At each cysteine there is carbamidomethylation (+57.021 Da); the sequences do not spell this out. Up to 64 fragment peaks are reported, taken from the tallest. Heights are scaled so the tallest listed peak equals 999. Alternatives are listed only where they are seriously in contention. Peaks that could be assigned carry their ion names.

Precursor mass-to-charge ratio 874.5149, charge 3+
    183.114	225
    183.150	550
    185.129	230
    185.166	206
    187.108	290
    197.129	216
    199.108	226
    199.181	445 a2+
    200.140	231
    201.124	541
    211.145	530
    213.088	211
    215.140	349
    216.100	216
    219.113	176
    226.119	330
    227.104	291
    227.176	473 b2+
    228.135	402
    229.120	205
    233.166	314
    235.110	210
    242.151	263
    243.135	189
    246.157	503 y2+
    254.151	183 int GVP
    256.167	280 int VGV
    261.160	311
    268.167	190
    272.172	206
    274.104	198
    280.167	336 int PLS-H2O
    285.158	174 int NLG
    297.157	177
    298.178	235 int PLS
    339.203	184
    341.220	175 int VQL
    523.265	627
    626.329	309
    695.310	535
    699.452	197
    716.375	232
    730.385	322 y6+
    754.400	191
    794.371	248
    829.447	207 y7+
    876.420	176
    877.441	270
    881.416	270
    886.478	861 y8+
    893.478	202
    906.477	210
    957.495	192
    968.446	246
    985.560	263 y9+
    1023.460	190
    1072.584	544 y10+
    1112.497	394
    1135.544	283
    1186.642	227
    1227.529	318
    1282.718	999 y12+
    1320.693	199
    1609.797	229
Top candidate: LLLFSPSVVNLGVPLSVGVQLQDAR
Match confidence: fairly confident
PTMs: none
Error: +10.5 ppm
Intensity explained: 31%
Bonds covered: 8 of 24
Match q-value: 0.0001
Organism: Cavia porcellus
Residues whose order the peaks leave open: L3-V13, P14-L15, Q20-D23, A24-R25

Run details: The study covers Rattus norvegicus and Cavia porcellus. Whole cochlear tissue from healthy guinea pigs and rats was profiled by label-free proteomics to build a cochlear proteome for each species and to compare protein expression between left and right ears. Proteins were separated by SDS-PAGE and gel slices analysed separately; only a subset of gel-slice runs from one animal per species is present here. The protein sample was treated with trypsin for digestion. The fragmentation method was HCD, and the measurements were made on Q Exactive.